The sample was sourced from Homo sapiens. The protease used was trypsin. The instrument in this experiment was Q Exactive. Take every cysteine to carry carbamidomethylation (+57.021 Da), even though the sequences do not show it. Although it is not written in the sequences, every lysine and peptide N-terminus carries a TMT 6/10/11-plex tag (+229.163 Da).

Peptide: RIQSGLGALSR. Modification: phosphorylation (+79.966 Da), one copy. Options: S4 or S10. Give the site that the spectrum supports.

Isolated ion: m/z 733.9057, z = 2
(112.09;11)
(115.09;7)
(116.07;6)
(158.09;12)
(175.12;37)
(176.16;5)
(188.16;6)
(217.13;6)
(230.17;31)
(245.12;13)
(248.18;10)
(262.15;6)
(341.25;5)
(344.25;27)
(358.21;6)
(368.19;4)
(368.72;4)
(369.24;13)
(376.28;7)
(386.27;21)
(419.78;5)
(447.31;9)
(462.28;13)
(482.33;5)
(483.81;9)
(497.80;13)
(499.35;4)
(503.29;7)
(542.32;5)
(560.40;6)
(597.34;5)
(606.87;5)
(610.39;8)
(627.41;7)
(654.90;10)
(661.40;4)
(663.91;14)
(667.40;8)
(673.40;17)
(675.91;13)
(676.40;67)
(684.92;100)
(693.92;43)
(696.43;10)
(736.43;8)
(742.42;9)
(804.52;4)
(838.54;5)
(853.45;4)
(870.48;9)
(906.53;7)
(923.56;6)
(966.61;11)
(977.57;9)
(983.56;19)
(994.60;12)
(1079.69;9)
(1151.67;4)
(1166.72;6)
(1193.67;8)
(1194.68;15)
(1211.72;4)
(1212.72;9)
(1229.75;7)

For y2 at 262.15, y5 at 503.29 and y7 at 673.40, S4 gives a match and placement on S10 gives none. The site is S4: RIQS(+79.97)GLGALSR.

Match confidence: 99%
Peak labels: y1 at 175.12 | y2 at 262.15 | y5 at 503.29 | y7 at 673.40 | b1 at 386.27 | b2 at 499.35 | b3 at 627.41 | y1-NH3 at 158.09 | y2-NH3 at 245.12 | y3-NH3 at 358.21 | y8-H3PO4 at 742.42 | y9-H3PO4 at 870.48 | y10-H3PO4 at 983.56 | b2-NH3 at 482.33 | b3-NH3 at 610.39 | b4-H3PO4 at 696.43 | b7-H3PO4 at 923.56 | b7-H3PO4(2+) at 462.28 | b8-H3PO4 at 994.60 | b8-H3PO4(2+) at 497.80 | p-H3PO4(2+) at 684.92 | Imm-R-NH3 at 112.09 | intact tag at 230.17